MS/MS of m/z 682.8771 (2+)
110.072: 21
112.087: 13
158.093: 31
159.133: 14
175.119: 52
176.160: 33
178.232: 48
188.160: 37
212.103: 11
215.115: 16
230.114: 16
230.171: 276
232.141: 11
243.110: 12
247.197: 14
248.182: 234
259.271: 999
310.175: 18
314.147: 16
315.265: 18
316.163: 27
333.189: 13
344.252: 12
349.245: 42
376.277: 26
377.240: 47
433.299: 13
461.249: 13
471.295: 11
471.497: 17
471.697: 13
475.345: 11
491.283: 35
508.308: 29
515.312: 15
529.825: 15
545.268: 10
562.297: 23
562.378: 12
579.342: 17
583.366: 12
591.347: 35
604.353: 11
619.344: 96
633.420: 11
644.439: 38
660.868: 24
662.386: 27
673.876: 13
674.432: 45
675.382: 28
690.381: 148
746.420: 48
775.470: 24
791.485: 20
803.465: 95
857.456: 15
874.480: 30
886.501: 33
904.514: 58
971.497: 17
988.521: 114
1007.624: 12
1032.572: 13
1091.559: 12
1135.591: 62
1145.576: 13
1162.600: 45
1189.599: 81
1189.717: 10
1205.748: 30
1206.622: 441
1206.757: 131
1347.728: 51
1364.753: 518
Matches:
  (tmt)-FNQALTQTGR [0.99]
Modifications: a TMT 6/10/11-plex tag on the N-terminus
Monoisotopic mass: 1363.7411 Da
Precursor error: -1.1 ppm
Explained intensity: 42%
Bonds covered: 9 of 9
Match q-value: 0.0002
Source protein: DNA polymerase I (polA, O34996)
Residues: 610-619
Residues the ladder does not order: none
Fragment annotation:
* 175.12 = y1+ +R
* 232.14 = y2+ +G
* 333.19 = y3+ +T
* 461.25 = y4+ +Q
* 562.30 = y5+ +T
* 675.38 = y6+ +L
* 746.42 = y7+ +A
* 874.48 = y8+ +Q
* 988.52 = y9+ +N
* 377.24 = b1+ +(tmt)-F
* 491.28 = b2+ +N
* 619.34 = b3+ +Q
* 690.38 = b4+ +A
* 803.47 = b5+ +L
* 904.51 = b6+ +T
* 1032.57 = b7+ +Q
* 158.09 = y1-NH3+
* 215.12 = y2-NH3+
* 316.16 = y3-NH3+
* 545.27 = y5-NH3+
* 857.46 = y8-NH3+
* 971.50 = y9-NH3+
* 886.50 = b6-H2O+
* 349.25 = a1+
* 591.35 = a3+
* 662.39 = a4+
* 775.47 = a5+
* 673.88 = parent-H2O++
* 1364.75 = parent+
* 314.15 = int. NQA
* 112.09 = R-NH3 immonium
* 230.17 = cleaved tag

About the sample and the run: The sample was sourced from Bacillus subtilis PY79. Sample conditions: strain: PY79; material: mature spores; extract: high pH reversed-phase peptide fraction; fraction: 7. The peptides result from digestion with trypsin. The data come from Orbitrap Fusion.